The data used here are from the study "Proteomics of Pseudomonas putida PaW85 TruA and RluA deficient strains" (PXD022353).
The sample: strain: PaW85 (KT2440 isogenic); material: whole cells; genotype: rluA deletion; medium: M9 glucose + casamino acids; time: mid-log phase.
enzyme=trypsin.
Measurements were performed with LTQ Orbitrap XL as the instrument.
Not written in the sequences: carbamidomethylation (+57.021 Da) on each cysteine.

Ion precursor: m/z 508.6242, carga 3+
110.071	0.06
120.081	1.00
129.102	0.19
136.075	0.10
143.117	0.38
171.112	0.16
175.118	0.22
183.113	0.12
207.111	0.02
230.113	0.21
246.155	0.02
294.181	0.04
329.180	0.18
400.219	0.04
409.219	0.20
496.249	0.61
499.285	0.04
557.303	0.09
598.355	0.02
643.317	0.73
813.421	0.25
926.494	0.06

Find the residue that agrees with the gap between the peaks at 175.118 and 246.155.
Observed 71.037, residue mass 71.037, matched to alanine (A).

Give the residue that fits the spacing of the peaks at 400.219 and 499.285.
With a residue mass of 99.068, valine (V) matches the gap of 99.066.

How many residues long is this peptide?
Length: 14 residues.

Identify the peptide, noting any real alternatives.
AVTQVVLGIFSYAR, 99%

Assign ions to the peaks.
120.081 -> immonium F, 136.075 -> immonium Y, 143.117 -> a2, 171.112 -> b2, 175.118 -> y1, 230.113 -> internal-TQ, 246.155 -> y2, 329.180 -> internal-VTQ, 400.219 -> b4, 409.219 -> y3, 496.249 -> y4, 499.285 -> b5, 598.355 -> b6, 643.317 -> y5, 813.421 -> y7